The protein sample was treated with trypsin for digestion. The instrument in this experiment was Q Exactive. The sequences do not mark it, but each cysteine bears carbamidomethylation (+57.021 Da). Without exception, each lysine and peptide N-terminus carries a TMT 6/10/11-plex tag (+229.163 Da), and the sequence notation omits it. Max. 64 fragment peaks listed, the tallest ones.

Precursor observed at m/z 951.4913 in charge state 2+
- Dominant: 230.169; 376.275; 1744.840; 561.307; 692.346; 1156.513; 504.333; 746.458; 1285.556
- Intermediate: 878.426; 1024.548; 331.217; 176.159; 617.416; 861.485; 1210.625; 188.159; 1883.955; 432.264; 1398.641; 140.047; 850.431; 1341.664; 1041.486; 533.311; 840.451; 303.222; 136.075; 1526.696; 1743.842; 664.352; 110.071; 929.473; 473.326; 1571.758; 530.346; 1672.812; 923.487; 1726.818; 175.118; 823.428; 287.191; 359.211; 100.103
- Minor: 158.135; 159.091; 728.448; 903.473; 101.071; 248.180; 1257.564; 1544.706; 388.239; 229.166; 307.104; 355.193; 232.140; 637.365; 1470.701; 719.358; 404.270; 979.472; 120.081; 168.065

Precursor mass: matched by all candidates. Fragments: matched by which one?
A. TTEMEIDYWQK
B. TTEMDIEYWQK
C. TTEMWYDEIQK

Chosen: C (TTEMWYDEIQK).

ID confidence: high
Explained peaks:
101.07 → imm(Q)
136.08 → imm(Y)
159.09 → imm(W)
230.17 → cleaved tag
303.22 → a1
331.22 → b1
376.28 → y1
404.27 → a2
432.26 → b2
504.33 → y2
533.31 → a3
561.31 → b3
617.42 → y3
664.35 → a4
692.35 → b4
728.45 → y4-18
746.46 → y4
850.43 → a5
861.49 → y5
878.43 → b5
1024.55 → y6
1041.49 → b6
1156.51 → b7
1210.63 → y7
1257.56 → a8
1285.56 → b8
1341.66 → y8
1398.64 → b9
1470.70 → y9
1526.70 → b10
1571.76 → y10